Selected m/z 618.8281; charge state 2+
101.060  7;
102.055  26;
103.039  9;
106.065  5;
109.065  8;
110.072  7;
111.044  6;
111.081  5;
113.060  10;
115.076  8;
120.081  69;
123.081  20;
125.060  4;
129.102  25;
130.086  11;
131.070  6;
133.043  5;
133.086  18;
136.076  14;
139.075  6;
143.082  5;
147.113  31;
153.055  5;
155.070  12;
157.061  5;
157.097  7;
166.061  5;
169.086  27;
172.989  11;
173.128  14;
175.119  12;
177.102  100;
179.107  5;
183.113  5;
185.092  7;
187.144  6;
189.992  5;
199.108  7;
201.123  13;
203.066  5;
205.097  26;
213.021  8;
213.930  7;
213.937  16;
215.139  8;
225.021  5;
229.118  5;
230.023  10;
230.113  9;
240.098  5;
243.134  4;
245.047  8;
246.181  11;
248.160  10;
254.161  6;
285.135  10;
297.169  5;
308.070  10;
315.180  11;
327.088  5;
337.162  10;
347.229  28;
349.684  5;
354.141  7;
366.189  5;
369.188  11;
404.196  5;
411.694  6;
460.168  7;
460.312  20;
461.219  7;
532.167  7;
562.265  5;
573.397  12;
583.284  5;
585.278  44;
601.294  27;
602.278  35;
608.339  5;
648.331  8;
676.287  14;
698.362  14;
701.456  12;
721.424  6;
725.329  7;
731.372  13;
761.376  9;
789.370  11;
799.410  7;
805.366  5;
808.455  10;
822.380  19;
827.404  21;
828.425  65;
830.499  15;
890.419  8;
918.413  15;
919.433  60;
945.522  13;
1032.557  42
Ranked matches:
1. GFSDEQILTVK: 0.99
Chemical formula: C55H89N13O19; Theoretical neutral mass: 1235.6398 Da; Intensity explained: 34%; Cleavages seen: 9 of 10; Protein match: Ubiquitin carboxyl-terminal hydrolase 24 (USP24, Q9UPU5); Residues: 1023-1033; Measured neutral mass: 1235.642 Da
Labelled peaks: 177.10: a2 | 120.08: imm F | 1032.56: y9 | 147.11: y1 | 347.23: y3 | 102.06: imm E | 205.10: b2 | 129.10: y1-H2O | 460.31: y4 | 830.50: y7 | 945.52: y8 | 701.46: y6 | 573.40: y5 | 246.18: y2 | 130.09: y1-NH3 | 890.42: b8 | 460.17: SDEQ internal

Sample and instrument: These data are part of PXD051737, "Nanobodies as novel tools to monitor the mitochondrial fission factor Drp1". The sample was obtained from Homo sapiens. Sample details: strain: U2OS; material: cell lysate pull-down (bound fraction); extract: nanotrap immunoprecipitation. Digestion of the proteins employed trypsin. Spectra were acquired on Q Exactive HF. Note that fragments of known charge are reported as if singly charged.